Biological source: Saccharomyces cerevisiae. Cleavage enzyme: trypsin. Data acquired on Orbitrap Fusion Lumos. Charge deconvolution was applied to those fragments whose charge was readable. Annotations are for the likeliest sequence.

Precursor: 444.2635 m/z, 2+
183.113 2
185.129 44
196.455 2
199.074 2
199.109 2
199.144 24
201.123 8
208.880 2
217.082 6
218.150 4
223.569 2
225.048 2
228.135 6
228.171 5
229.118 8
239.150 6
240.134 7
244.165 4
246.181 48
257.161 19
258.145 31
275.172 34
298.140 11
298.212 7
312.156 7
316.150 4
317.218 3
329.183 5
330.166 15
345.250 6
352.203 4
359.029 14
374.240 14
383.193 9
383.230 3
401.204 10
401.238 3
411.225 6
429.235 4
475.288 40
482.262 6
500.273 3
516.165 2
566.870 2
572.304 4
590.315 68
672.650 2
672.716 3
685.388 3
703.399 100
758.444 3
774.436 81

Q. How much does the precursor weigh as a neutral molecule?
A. The value is 886.512 Da, the product of (m/z − 1.00728) and 2.

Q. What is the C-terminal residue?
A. Lysine (K).

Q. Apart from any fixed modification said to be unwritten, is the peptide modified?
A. No, nothing to report.

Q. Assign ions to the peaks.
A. 275.172 = y(2) +QK, 374.240 = y(3) +V, 475.288 = y(4) +T, 590.315 = y(5) +D, 703.399 = y(6) +I, 352.203 = y(6)++, 774.436 = y(7) +A, 185.129 = b(2) +LA, 298.212 = b(3) +I, 257.161 = y(2)-H2O, 258.145 = y(2)-NH3, 572.304 = y(5)-H2O, 685.388 = y(6)-H2O, 183.113 = internal TV-H2O, 199.074 = internal DT-H2O, 201.123 = internal TV, 217.082 = internal DT, 228.135 = internal VQ, 229.118 = internal ID, 298.140 = internal DTV-H2O, 312.156 = internal IDT-H2O, 316.150 = internal DTV, 329.183 = internal TVQ, 330.166 = internal IDT, 401.204 = internal AIDT, 429.235 = internal IDTV

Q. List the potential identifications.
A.
1. LAIDTVQK (near certain)

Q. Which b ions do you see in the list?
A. b2 and b3.